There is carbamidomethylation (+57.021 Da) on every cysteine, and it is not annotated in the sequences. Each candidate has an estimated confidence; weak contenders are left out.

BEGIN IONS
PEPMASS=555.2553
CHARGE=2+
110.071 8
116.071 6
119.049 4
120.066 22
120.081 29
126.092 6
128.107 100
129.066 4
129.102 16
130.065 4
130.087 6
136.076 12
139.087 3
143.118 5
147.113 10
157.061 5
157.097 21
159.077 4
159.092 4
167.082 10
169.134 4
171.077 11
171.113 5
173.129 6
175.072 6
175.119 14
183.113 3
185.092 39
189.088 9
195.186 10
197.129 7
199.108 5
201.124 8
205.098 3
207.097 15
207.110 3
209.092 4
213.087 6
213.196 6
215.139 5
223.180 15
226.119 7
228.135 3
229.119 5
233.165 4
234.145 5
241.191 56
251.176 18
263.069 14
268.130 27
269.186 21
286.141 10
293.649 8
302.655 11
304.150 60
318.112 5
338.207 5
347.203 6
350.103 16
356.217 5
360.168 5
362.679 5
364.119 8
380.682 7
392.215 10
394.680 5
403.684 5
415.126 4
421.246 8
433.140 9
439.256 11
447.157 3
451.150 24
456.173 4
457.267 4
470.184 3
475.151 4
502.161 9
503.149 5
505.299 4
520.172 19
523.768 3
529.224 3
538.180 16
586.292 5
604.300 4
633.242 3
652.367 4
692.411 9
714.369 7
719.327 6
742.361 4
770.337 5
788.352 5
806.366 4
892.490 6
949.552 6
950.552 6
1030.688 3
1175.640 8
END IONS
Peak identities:
* 120.07 = y1
* 207.10 = y2
* 304.15 = y3
* 269.19 = b2
* 356.22 = b3
* 457.27 = b4
* 604.30 = b5
* 719.33 = b6
* 806.37 = b7
* 189.09 = y2-H2O
* 286.14 = y3-H2O
* 251.18 = b2-H2O
* 338.21 = b3-H2O
* 439.26 = b4-H2O
* 586.29 = b5-H2O
* 742.36 = b7-CH4SO
* 788.35 = b7-H2O
* 128.11 = a1
* 241.19 = a2
* 350.10 = internal M[Oxidation]DS
* 364.12 = internal TM[Oxidation]D
* 447.16 = internal M[Oxidation]DSP
* 451.15 = internal STM[Oxidation]D
Candidate: [Acetyl]-ILSTM[Oxidation]DSPST - 0.75
Observed mass: 1108.496 Da

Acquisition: The sample was taken from Homo sapiens. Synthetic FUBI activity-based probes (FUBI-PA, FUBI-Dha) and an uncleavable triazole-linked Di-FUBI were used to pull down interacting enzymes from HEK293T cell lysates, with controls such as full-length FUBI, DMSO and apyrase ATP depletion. Recorded for this sample: strain: HEK293T; material: cell lysate pulldown; extract: neutravidin affinity pulldown. Digested with trypsin. Mass spectrometer used: Orbitrap Exploris 480. Fragments with a clear isotope pattern were recalculated as singly charged ions.